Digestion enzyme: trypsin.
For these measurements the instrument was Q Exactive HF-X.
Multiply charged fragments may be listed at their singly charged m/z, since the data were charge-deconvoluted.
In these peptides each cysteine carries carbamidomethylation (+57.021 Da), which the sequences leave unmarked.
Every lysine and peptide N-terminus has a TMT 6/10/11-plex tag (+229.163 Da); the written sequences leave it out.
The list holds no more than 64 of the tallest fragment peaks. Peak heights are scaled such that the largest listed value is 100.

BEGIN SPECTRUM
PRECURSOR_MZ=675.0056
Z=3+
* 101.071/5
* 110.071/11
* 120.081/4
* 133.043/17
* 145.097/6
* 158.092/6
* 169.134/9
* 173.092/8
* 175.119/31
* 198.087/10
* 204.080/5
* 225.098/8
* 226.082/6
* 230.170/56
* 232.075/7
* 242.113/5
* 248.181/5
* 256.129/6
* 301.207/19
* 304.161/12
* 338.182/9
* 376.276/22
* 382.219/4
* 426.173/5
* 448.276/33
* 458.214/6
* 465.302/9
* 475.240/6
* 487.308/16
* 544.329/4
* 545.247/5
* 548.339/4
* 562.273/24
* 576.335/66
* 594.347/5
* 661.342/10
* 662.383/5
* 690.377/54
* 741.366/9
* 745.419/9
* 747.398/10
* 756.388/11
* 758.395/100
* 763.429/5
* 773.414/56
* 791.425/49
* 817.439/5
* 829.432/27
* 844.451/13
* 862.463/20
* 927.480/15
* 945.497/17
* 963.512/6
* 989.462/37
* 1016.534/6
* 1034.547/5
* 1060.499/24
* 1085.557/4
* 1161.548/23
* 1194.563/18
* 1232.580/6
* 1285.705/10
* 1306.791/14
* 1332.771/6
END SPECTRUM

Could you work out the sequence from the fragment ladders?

The neutral mass is 2021.995 Da for the 3+ precursor at m/z 675.0056.

y series, C-terminal residue first, counted from water plus a proton (19.018):
y1 175.119: +156.101 = R
y2 338.182: +163.063 = Y
y3 475.240: +137.058 = H
y4 562.273: +87.033 = S
y5 661.342: +99.069 = V
y6 758.395: +97.053 = P
y7 829.432: +71.037 = A
y8 989.462: +160.030 = C(+57.02)
y9 1060.499: +71.037 = A
y10 1161.548: +101.049 = T
y11 1232.580: +71.032 = A
Last y ion to whole peptide (MH+): 790.42 = an open gap

b series, N-terminal residue first, counted from a proton (1.007):
b1 301.207: +300.200 = A with the terminal +229.16
b2 448.276: +147.069 = F
b3 576.335: +128.059 = Q
b4 690.377: +114.042 = N
b5 791.425: +101.048 = T
b6 862.463: +71.038 = A
b7 963.512: +101.049 = T
b8 1034.547: +71.035 = A

Matched to AFQNTATACAPVSHYR, 2021.994 Da calc.

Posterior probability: 99%
Fragment matches: 175.12 (y1), 338.18 (y2), 475.24 (y3), 562.27 (y4), 661.34 (y5), 758.40 (y6), 829.43 (y7), 989.46 (y8), 1060.50 (y9), 1161.55 (y10), 1232.58 (y11), 301.21 (b1), 448.28 (b2), 576.34 (b3), 690.38 (b4), 791.43 (b5), 862.46 (b6), 963.51 (b7), 1034.55 (b8), 158.09 (y1-NH3), 458.21 (y3-NH3), 545.25 (y4-NH3), 741.37 (y6-NH3), 773.41 (b5-H2O), 844.45 (b6-H2O), 945.50 (b7-H2O), 1016.53 (b8-H2O), 548.34 (a3), 662.38 (a4), 763.43 (a5), 145.10 (internal-TA-CO), 173.09 (internal-TA), 204.08 (internal-AC-CO), 225.10 (internal-SH), 232.08 (internal-AC), 101.07 (Imm-Q), 110.07 (Imm-H), 120.08 (Imm-F), 133.04 (Imm-C(cam)), 230.17 (cleaved tag)